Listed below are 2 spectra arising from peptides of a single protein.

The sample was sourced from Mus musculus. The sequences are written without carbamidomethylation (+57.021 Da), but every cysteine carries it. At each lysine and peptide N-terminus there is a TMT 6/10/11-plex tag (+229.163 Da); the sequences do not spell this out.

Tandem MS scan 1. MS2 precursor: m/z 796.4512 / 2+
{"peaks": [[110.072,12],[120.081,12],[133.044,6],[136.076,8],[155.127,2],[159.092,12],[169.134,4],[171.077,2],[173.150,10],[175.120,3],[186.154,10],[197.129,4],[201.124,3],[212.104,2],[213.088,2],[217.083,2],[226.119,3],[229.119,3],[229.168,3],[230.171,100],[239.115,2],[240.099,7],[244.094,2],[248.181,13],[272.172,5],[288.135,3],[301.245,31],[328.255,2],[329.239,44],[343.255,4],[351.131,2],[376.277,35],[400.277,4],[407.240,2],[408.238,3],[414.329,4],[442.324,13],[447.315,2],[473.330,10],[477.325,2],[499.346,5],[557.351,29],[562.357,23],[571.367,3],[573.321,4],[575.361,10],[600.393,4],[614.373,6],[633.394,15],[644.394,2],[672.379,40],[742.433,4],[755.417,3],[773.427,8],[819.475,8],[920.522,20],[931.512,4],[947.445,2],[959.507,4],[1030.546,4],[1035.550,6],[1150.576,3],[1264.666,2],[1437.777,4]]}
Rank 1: VIN[Deamidated]DTWAWK (99%)
Assignments:
W immonium	159.09
internal IN[Deamidated]-CO	201.12
internal DT	217.08
internal IN[Deamidated]	229.12
cleaved tag	230.17
internal TW	288.14
a1	301.25
b1	329.24
y1	376.28
a2	414.33
b2	442.32
b3	557.35
y2	562.36
y3	633.39
b4	672.38
b5-H2O	755.42
b5	773.43
y4	819.48
y5	920.52
a6	931.51
b6	959.51
b7	1030.55
y6	1035.55
y7	1150.58

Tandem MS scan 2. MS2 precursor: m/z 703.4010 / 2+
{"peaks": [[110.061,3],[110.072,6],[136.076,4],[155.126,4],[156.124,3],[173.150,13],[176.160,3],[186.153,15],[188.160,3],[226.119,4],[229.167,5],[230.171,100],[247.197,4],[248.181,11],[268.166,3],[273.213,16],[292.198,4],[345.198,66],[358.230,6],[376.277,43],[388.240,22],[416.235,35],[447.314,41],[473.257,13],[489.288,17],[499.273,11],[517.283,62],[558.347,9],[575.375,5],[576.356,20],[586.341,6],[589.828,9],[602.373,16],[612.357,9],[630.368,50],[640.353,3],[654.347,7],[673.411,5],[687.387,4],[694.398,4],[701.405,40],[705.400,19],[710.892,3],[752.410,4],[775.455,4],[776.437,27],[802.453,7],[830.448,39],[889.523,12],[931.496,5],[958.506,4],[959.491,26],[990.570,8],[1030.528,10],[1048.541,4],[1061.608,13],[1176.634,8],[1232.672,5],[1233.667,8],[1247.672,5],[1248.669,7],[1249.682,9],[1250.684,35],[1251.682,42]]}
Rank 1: N[Deamidated]ATLAEQ[Deamidated]AK (99%)
Assignments:
cleaved tag	230.17
b1	345.20
y1	376.28
a2	388.24
b2	416.24
y2	447.31
a3	489.29
b3-H2O	499.27
b3	517.28
y3-H2O	558.35
y3	576.36
a4	602.37
b4-H2O	612.36
b4	630.37
a5	673.41
y4-H2O	687.39
precursor-H2O 2+	694.40
b5	701.41
y4	705.40
y5	776.44
a6	802.45
b6	830.45
y6	889.52
a7	931.50
b7	959.49
y7	990.57
b8	1030.53
y8	1061.61

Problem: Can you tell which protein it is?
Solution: Hypoxia up-regulated protein 1 (Hyou1, Q9JKR6).

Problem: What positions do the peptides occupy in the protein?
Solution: VINDTWAWK (860-868), NATLAEQAK (869-877).

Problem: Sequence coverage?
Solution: The covered part amounts to 18 of 999 residues (2%).